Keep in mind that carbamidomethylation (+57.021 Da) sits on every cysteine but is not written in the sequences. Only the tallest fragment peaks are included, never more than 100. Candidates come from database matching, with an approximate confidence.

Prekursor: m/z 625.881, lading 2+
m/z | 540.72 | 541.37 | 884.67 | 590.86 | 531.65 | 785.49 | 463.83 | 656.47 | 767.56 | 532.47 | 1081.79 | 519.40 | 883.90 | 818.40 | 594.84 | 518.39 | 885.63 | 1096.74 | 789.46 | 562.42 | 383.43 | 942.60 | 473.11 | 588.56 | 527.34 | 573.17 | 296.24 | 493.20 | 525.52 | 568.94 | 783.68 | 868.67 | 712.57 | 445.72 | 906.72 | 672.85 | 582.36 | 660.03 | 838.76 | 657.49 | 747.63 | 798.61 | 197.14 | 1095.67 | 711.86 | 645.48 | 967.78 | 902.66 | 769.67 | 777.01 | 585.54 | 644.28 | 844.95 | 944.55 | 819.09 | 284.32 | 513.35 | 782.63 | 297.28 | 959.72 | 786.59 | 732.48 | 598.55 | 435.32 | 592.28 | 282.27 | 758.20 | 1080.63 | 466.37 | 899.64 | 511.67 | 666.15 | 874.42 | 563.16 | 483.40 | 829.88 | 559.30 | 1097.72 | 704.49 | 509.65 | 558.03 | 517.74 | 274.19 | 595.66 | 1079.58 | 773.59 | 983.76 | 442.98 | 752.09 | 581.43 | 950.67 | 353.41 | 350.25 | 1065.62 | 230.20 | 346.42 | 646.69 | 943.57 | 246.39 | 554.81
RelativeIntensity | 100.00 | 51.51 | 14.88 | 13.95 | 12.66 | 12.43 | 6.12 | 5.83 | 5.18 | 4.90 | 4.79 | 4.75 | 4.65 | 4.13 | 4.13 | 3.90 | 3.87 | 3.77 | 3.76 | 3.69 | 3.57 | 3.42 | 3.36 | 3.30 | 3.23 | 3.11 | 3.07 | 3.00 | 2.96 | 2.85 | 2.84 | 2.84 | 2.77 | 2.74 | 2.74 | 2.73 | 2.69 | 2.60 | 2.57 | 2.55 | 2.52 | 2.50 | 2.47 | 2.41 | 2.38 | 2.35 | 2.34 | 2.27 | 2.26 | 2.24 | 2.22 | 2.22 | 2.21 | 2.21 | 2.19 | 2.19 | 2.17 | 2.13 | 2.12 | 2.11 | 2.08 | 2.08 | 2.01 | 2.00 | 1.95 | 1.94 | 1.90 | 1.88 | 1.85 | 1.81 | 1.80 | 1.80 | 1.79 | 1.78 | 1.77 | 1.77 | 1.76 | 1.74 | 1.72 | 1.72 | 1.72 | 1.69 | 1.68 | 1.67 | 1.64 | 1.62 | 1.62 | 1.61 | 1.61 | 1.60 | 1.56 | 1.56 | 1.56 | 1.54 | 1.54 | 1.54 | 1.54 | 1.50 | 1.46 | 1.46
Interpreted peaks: 284.32: y2 +EK(+8.01), 383.43: y3 +V, 519.40: y4 +K(+8.01), 656.47: y5 +H, 785.49: y6 +E, 884.67: y7 +V, 540.72: y9++ +PV, 732.48: b7, 868.67: b8 +K(+8.01), 967.78: b9 +V, 1096.74: b10 +E, 767.56: y6-H2O, 657.49: y5 isotope, 786.59: y6 isotope, 885.63: y7 isotope, 1097.72: b10 isotope
Peptide call: GIPVVEHK(+8.01)VEK(+8.01), very strong
Modified residues: a heavy SILAC label on K8 and a heavy SILAC label on K11
Calculated monoisotopic mass: 1249.7365 Da
Matched intensity: 38%
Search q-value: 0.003
Residues whose order the peaks leave open: G1-I2, P3-V4

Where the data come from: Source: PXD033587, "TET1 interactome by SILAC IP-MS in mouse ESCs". The specimen is from Mus musculus. Sample details: material: embryonic stem cells; silac mix: empty vector IP (light) vs Tet1 FLAG IP (heavy). Digestion: trypsin. Fragment spectra were generated by CID and measured on LTQ Orbitrap Velos. Expect fragment mass errors of up to 0.5 m/z.